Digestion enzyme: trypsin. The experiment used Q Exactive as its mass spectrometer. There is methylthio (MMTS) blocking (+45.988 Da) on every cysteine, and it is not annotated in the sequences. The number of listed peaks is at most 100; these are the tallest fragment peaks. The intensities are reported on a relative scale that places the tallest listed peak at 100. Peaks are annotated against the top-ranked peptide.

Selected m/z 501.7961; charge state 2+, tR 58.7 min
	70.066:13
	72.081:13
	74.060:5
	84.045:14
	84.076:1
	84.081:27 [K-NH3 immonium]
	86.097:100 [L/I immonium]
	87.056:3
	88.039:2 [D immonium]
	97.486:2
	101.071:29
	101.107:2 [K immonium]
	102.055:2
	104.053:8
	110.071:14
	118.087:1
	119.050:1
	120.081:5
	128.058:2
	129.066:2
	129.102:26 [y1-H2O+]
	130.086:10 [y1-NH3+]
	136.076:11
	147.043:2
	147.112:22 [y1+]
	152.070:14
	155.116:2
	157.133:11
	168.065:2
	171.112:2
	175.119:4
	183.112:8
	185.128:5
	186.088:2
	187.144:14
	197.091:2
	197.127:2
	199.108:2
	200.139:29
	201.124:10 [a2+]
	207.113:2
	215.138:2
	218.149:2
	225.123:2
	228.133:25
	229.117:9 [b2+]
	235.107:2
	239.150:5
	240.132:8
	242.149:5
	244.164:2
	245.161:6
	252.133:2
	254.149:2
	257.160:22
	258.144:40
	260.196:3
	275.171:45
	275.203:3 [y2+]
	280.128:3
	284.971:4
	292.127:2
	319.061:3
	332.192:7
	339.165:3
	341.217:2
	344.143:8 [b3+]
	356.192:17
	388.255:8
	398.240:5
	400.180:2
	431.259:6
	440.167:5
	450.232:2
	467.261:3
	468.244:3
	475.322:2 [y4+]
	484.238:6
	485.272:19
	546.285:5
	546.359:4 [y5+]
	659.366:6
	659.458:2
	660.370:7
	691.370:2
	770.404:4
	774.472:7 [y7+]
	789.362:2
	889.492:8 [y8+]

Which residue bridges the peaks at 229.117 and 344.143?
The step is 115.026; aspartate (D) has residue mass 115.027 and matches it.

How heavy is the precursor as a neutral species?
1001.578 Da, i.e. (m/z − 1.00728) × 2.

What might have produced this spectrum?
1) LDDLASLKK (99%)

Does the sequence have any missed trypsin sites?
1, C-terminal to K8.

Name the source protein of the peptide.
N-terminal acetyltransferase A complex subunit NAT1 (NAT1, P12945), residues 518 to 526.

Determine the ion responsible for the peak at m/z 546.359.
At m/z 546.359 the ion is y5+, which denotes the last 5 residues (ASLKK), charge 1+.